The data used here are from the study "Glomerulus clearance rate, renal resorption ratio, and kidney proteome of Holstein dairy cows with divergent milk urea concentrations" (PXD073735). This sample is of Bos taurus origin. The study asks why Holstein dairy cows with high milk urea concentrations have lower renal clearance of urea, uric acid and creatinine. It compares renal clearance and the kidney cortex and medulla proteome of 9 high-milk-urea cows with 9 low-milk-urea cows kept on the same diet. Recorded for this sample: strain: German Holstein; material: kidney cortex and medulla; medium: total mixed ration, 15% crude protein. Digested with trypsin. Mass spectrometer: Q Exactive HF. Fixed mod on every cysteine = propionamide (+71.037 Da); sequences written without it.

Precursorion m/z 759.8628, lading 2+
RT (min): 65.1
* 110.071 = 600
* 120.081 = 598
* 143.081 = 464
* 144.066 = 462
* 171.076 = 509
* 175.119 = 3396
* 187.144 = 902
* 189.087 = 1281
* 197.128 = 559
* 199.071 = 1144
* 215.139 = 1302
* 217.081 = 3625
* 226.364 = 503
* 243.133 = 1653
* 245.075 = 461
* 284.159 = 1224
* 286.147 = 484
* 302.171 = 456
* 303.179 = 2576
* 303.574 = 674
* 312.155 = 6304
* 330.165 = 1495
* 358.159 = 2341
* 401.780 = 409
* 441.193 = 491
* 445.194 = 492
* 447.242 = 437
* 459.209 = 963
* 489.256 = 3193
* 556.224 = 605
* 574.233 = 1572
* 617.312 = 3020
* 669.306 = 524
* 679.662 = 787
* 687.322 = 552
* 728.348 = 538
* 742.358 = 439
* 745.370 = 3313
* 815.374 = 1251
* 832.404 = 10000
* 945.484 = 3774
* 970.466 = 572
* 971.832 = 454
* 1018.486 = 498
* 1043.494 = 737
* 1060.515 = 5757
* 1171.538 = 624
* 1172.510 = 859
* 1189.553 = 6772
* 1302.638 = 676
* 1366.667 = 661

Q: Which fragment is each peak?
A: 175.119 (y1), 303.179 (y2), 489.256 (y3), 617.312 (y4), 745.370 (y5), 832.404 (y6), 945.484 (y7), 1060.515 (y8), 1189.553 (y9), 1302.638 (y10), 217.081 (b2), 330.165 (b3), 459.209 (b4), 574.233 (b5), 687.322 (b6), 286.147 (y2-NH3), 728.348 (y5-NH3), 815.374 (y6-NH3), 1043.494 (y8-NH3), 1171.538 (y9-H2O), 199.071 (b2-H2O), 312.155 (b3-H2O), 441.193 (b4-H2O), 556.224 (b5-H2O), 669.306 (b6-H2O), 189.087 (a2), 302.171 (a3), 187.144 (int TI-CO), 197.128 (int TI-H2O), 215.139 (int TI), 243.133 (int IE), 245.075 (int ED), 358.159 (int IED), 445.194 (int EDLS)

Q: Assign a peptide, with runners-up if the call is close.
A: DTIEDLSQQWQR (very high, 99%)

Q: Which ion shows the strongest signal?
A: The ion observed at m/z 832.404 is y6. It represents the last 6 residues (SQQWQR), charge 1+.